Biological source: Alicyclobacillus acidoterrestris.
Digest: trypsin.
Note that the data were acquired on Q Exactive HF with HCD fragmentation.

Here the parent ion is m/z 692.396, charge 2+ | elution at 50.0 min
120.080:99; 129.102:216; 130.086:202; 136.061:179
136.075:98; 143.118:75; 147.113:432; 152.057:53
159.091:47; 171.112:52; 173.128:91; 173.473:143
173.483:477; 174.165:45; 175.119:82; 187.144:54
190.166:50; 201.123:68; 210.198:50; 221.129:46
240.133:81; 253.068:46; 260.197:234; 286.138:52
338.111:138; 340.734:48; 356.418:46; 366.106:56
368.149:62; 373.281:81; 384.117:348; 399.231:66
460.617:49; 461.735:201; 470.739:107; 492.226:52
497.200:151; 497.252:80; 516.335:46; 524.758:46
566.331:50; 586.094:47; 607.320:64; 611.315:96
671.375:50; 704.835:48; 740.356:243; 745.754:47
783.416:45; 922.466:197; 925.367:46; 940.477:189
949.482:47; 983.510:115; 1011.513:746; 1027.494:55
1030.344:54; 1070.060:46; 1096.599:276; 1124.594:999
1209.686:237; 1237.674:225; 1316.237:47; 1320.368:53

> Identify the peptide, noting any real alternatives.
(ac)-SIRPDEISALIK (99%)

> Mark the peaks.
147.113 = y1 | 260.197 = y2 | 373.281 = y3 | 399.231 = b3 | 611.315 = b5 | 740.356 = b6 | 940.477 = b8 | 470.739 = b8++ | 1011.513 = b9 | 1124.594 = b10 | 1237.674 = b11 | 129.102 = y1-H2O | 130.086 = y1-NH3 | 922.466 = b8-H2O | 461.735 = b8-H2O++ | 497.252 = b9-H2O++ | 983.510 = a9 | 1096.599 = a10 | 1209.686 = a11 | 173.128 = IS-CO internal | 201.123 = IS internal

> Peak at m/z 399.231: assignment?
Ion: b3. m/z: 399.231. Corresponds to the first 3 residues (SIR), charge 1+.

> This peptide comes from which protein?
ATP synthase subunit alpha (atpA, T0BNG2), residues 2 to 13.

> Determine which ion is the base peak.
The signal at m/z 1124.594 corresponds to b10, namely the first 10 residues (SIRPDEISAL), charge 1+.

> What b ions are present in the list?
b3, b5, b6, b8, b9, b10 and b11.